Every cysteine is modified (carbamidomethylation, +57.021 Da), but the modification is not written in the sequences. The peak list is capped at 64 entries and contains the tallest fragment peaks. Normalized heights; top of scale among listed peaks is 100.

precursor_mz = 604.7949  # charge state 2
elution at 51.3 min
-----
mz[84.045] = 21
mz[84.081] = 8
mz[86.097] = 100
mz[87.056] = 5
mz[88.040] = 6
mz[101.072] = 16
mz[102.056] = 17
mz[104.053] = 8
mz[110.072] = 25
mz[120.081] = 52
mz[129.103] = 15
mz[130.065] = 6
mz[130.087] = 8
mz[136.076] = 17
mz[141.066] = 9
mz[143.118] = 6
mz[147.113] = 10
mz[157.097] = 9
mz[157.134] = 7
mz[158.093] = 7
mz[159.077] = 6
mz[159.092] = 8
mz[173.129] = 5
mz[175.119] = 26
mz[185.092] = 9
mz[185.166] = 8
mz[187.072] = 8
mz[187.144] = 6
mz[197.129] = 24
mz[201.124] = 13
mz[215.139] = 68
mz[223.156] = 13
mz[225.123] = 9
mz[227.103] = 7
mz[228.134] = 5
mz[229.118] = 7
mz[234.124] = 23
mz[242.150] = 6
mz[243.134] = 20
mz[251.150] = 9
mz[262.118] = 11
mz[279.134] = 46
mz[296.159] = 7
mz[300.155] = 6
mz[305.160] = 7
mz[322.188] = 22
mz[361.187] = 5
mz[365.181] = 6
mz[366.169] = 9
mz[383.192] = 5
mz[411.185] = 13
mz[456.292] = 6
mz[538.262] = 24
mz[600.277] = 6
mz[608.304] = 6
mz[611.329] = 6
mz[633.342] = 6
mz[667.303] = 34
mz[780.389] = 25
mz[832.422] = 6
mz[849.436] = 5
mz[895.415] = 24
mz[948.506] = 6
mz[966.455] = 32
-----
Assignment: ELADLESEFR
Certainty: 99%
Mods: none | Chemical formula: C52H81N13O20 | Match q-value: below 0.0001 | Residues the ladder does not order: E1-L2, S7-E8
Ions assigned: 84.045 is imm E-H2O, 86.097 is imm L/I, 88.040 is imm D, 102.056 is a1, 120.081 is imm F, 158.093 is y1-NH3, 159.077 is internal-AD-CO, 175.119 is y1, 187.072 is internal-AD, 201.124 is internal-DL-CO, 215.139 is a2, 225.123 is b2-H2O, 229.118 is internal-DL, 243.134 is b2, 296.159 is b3-H2O, 300.155 is internal-LAD, 305.160 is y2-NH3, 322.188 is y2, 411.185 is b4-H2O, 538.262 is y4, 667.303 is y5, 780.389 is y6, 895.415 is y7, 966.455 is y8

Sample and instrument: Proteins were digested with trypsin. Fragmented using HCD.